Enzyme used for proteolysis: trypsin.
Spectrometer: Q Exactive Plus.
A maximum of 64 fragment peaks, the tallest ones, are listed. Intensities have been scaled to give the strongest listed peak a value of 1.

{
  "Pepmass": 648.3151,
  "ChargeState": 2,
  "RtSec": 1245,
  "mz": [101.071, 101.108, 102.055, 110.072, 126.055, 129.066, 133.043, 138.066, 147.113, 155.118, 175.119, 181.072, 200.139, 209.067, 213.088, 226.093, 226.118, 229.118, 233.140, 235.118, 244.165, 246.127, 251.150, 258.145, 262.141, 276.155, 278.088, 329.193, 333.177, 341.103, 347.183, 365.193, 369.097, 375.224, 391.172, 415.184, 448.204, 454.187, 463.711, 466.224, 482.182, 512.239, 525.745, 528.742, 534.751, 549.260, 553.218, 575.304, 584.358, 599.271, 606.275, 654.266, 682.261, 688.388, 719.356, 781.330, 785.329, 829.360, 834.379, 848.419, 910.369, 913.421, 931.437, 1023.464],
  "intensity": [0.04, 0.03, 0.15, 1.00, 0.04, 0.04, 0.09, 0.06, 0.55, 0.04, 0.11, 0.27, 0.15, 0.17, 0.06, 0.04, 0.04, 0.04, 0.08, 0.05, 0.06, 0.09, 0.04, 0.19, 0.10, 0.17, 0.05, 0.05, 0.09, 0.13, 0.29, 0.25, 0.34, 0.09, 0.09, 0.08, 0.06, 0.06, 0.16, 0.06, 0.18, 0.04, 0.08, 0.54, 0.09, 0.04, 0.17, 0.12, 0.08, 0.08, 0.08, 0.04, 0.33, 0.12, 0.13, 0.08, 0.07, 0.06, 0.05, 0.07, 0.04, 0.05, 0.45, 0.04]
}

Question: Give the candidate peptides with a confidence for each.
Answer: NLHPDLGTDADK
Estimated confidence: secure, 99%

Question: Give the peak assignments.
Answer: immonium K at 101.108, immonium H at 110.072, y1 at 147.113, a2 at 200.139, internal PD at 213.088, internal DL at 229.118, internal HP at 235.118, internal LH at 251.150, y2 at 262.141, y3 at 333.177, b3-H2O at 347.183, b3 at 365.193, y4 at 448.204, y9++ at 466.224, y10-H2O++ at 525.745, y10++ at 534.751, internal PDLGTD at 599.271, y6 at 606.275, y7 at 719.356, y8 at 834.379, b8 at 848.419, y9-H2O at 913.421, y9 at 931.437